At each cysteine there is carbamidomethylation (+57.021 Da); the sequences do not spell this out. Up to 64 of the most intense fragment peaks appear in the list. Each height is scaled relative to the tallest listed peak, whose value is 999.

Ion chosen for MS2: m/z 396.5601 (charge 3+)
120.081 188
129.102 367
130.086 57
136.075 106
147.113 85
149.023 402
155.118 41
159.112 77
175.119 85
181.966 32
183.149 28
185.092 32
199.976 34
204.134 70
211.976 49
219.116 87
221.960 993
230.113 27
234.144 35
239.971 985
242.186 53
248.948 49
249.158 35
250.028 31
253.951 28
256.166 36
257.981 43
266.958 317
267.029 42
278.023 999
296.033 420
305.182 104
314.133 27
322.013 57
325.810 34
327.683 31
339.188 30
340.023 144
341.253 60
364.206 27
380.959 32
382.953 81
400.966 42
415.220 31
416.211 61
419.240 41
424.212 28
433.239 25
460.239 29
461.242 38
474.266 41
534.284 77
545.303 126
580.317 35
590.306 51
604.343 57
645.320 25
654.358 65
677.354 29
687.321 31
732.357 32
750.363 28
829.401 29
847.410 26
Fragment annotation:
- y1-H2O, 129.102
- y3, 305.182
- y1, 147.113
- y5, 534.284
- y2, 204.134
- y4-NH3, 416.211
- b3, 341.253
- y1-NH3, 130.086
- b2, 242.186
- y7-H2O, 732.357
- y8-H2O, 829.401
- y8^2, 424.212
- y7, 750.363
- y8, 847.410
- y4, 433.239
- y6-H2O, 645.320
Suggested sequence: LKVPSETQTGK, probable, 90%
Modifications: none; Molecular formula: C51H90N14O18; Calculated monoisotopic mass: 1186.6558 Da; Error: +2.3 ppm; Backbone bonds with an ion: 8 of 10; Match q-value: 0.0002; Precursor neutral mass: 1186.658 Da

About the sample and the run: The digesting enzyme was trypsin. Spectra were acquired by HCD fragmentation; the instrument was Q Exactive.